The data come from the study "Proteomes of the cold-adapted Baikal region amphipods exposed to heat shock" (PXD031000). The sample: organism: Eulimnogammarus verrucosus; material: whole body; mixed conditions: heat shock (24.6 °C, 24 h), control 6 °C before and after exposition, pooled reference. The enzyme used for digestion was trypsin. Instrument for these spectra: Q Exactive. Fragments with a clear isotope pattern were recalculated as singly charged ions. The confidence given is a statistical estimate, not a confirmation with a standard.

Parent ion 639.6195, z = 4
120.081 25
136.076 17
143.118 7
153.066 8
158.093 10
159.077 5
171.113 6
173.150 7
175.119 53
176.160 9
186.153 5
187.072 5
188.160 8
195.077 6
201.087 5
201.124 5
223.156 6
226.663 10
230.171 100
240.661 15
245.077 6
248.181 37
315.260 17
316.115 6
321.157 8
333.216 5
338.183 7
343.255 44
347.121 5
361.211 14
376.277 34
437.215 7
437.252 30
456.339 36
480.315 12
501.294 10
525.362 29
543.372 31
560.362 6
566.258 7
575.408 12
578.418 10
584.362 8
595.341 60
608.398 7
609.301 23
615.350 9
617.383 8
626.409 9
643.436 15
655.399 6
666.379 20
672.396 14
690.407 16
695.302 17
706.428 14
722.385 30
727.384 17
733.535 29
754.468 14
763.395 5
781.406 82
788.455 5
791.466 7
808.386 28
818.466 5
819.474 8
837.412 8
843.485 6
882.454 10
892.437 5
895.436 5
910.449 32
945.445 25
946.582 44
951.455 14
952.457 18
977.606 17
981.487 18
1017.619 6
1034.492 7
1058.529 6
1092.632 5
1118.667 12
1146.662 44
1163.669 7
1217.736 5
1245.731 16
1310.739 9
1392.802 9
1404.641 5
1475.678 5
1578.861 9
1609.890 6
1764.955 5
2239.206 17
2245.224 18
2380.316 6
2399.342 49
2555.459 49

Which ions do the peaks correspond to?
376.277 (y1 +K(tmt)), 733.535 (y2 +K(tmt)), 977.606 (y4 +ED), 1092.632 (y5 +D), 1163.669 (y6 +A), 1310.739 (y7 +F), 1609.890 (y10 +AEV), 361.211 (b1 +(tmt)-M), 946.582 (b4 +IK(tmt)D), 1017.619 (b5 +A), 1146.662 (b6 +E), 1245.731 (b7 +V), 1392.802 (b8 +F), 1578.861 (b10 +AD), 333.216 (a1), 1118.667 (a6), 1217.736 (a7), 2555.459 (prec), 316.115 (internal DAE), 120.081 (imm(F)), 230.171 (tag ion)

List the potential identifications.
(tmt)-MIK(tmt)DAEVFADEDK(tmt)K(tmt)
Assignment confidence: high, 99%
Competing matches: nothing close

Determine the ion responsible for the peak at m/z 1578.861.
You are looking at b10 at m/z 1578.861, which corresponds to the first 10 residues (MIKDAEVFAD), charge 1+.